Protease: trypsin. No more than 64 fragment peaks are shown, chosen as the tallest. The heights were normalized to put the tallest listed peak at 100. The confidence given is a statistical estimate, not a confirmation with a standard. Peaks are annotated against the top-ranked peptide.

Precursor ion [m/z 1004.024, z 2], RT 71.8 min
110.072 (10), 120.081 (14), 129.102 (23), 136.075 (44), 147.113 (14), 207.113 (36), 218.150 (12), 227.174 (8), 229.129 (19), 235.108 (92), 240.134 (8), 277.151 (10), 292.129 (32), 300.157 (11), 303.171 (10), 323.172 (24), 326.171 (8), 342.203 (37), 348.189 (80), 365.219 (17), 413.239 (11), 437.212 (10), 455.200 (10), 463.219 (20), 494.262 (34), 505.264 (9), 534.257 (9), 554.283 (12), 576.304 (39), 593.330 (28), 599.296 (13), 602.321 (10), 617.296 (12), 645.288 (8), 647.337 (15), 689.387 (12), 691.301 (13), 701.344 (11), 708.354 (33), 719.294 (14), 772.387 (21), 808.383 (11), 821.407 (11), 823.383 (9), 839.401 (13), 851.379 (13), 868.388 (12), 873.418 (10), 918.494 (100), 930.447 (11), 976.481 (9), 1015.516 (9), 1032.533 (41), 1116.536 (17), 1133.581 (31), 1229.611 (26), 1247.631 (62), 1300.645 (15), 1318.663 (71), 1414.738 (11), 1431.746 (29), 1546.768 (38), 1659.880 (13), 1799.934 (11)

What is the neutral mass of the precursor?
It is 2006.033 Da, since (m/z − 1.00728) × 2 gives that value.

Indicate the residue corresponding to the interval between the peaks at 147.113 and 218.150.
The spacing of 71.037 matches alanine (A), whose residue mass is 71.037.

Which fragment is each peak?
- y8, 918.49
- b2, 235.11
- b3, 348.19
- y12, 1318.66
- y11, 1247.63
- imm. Y, 136.08
- y9, 1032.53
- b5, 576.30
- y14, 1546.77
- int(ILD), 342.20
- a2, 207.11
- y4, 494.26
- y6, 708.35
- y10, 1133.58
- y13, 1431.75
- y5, 593.33
- y11-H2O, 1229.61
- y1-H2O, 129.10
- y3, 365.22
- y12-H2O, 1300.65
- imm. F, 120.08
- y1, 147.11
- int(PLDVE), 554.28
- y2, 218.15
- b6, 689.39
- int(LDLA), 413.24
- int(DLA), 300.16
- y9-NH3, 1015.52
- int(YILD), 505.26
- int(IL), 227.17
- int(PLD), 326.17

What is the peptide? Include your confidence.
{"AYILDLANTNPLDVEFAK": "99%"}